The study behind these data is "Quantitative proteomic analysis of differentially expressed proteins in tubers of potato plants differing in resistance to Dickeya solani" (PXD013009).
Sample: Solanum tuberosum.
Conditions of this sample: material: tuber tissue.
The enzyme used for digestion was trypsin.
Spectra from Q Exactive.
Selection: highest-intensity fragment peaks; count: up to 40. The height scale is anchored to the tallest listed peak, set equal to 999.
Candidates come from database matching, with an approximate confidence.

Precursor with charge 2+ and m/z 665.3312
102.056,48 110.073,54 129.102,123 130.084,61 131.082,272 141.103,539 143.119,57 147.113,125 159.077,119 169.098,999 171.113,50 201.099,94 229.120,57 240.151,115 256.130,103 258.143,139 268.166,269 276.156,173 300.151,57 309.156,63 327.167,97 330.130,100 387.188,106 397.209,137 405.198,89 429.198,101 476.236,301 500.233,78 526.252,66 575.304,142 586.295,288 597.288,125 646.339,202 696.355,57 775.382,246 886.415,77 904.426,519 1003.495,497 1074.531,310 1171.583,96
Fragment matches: 147.113 is y1 +K; 276.156 is y2 +E; 405.198 is y3 +E; 476.236 is y4 +A; 575.304 is y5 +V; 646.339 is y6 +A; 775.382 is y7 +E; 904.426 is y8 +E; 1003.495 is y9 +V; 1074.531 is y10 +A; 1171.583 is y11 +P; 586.295 is y11++; 159.077 is b2 +SA; 256.130 is b3 +P; 327.167 is b4 +A; 129.102 is y1-H2O; 130.084 is y1-NH3; 258.143 is y2-H2O; 387.188 is y3-H2O; 886.415 is y8-H2O; 309.156 is b4-H2O; 131.082 is a2; 141.103 is int(AP-CO); 143.119 is int(AV-CO); 169.098 is int(AP); 171.113 is int(AV); 229.120 is int(VE); 268.166 is int(PAV); 330.130 is int(EEA); 397.209 is int(PAVE); 429.198 is int(AVEE); 526.252 is int(PAVEE); 597.288 is int(PAVEEA); 102.056 is imm. E
Matches:
#1 SAPAVEEAVAEEK - 99%
Modified residues: none | Chemical formula: C56H92N14O23 | Monoisotopic mass: 1328.6460 Da | Mass error: +1.4 ppm | Share of listed intensity explained: 94% | Cleavages seen: 11 of 12 | Observed mass: 1328.648 Da